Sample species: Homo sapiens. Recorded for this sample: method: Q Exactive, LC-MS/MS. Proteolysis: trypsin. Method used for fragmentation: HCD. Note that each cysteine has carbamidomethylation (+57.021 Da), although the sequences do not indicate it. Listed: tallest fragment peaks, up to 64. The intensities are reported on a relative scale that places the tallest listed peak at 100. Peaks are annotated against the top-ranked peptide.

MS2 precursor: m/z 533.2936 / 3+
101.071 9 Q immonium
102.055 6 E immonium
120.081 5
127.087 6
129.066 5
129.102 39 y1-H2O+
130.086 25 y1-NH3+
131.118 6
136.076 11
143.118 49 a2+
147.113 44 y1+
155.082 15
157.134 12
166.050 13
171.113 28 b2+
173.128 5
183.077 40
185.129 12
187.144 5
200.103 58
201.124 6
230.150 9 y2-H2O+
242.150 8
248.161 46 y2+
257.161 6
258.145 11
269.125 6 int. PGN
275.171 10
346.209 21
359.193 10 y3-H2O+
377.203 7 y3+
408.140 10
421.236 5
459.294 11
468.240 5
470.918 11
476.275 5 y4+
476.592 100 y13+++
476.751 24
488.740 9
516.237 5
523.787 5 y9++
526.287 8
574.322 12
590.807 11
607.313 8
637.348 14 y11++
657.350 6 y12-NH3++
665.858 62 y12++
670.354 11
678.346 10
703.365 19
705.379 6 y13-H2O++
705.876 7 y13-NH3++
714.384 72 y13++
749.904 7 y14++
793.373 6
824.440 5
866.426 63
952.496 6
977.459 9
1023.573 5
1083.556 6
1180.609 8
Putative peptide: VAPGNLRTGQQVETK (0.99)
Modifications: none; Calculated monoisotopic mass: 1596.8584 Da; Backbone bonds with an ion: 9 of 14; Protein: Sickle tail protein homolog (KIAA1217, Q5T5P2); Position in protein: 1506-1520; Taxon: Homo sapiens; Observed mass: 1596.859 Da